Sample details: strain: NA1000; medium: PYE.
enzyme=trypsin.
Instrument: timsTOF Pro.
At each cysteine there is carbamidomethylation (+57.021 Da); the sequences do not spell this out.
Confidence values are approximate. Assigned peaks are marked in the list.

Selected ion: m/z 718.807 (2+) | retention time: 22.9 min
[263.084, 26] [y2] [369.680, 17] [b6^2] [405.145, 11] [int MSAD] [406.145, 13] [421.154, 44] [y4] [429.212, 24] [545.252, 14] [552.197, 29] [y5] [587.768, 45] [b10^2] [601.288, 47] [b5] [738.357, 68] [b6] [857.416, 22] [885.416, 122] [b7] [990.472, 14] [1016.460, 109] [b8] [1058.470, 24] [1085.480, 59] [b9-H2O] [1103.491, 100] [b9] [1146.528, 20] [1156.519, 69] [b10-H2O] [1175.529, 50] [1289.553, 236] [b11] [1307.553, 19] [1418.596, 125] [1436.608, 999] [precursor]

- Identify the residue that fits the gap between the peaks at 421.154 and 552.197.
  The interval measures 131.043 and matches methionine (M), residue mass 131.040.

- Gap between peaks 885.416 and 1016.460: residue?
  Subtraction gives 131.044, which matches the residue mass of methionine (M) (131.040).

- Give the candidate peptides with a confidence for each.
  TLDRDHFMSADE - confident, 99%

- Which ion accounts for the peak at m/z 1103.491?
  The annotation at m/z 1103.491 is b9, which stands for the first 9 residues (TLDRDHFMS), charge 1+.

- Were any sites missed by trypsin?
  1 in total, after R4.